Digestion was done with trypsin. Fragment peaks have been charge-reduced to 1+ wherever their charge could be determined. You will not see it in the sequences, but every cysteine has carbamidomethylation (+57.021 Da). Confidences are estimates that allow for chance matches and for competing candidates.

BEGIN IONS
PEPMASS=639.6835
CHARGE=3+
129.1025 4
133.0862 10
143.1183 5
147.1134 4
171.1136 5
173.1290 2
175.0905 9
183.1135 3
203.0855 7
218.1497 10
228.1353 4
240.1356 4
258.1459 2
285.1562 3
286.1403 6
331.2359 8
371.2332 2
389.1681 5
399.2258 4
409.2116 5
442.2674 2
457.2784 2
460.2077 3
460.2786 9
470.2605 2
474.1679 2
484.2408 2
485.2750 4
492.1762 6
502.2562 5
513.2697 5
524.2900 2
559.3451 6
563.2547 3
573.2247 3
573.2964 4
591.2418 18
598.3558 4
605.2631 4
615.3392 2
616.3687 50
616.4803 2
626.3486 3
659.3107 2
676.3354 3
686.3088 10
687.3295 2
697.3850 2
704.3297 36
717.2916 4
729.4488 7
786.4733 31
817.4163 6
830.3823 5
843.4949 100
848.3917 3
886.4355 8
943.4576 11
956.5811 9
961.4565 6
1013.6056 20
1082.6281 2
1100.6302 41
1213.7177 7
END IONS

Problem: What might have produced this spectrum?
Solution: MASSDVLISGLGGLGVEIAK (near certain, 99%)

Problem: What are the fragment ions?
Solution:
129.1025: y1-H2O
143.1183: int(GL-CO)
147.1134: y1
171.1136: int(GL)
175.0905: a2
203.0855: b2
218.1497: y2
228.1353: int(GLG)
240.1356: int(ISG-H2O)
258.1459: int(ISG)
285.1562: int(GLGG)
286.1403: int(GVE)
331.2359: y3
389.1681: int(SSDV)
399.2258: int(LGVE)
442.2674: y4-H2O
460.2786: y4
474.1679: b5-H2O
492.1762: b5
559.3451: y5
563.2547: a6
591.2418: b6
598.3558: y6-H2O
616.3687: y6
676.3354: a7
686.3088: b7-H2O
704.3297: b7
729.4488: y7
786.4733: y8
817.4163: b8
843.4949: y9
886.4355: b9-H2O
943.4576: b10-H2O
956.5811: y10
961.4565: b10
1013.6056: y11
1082.6281: y12-H2O
1100.6302: y12
1213.7177: y13

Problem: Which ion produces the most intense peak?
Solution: m/z: 843.4949 | Ion: y9 | Description: the last 9 residues (GGLGVEIAK), charge 1+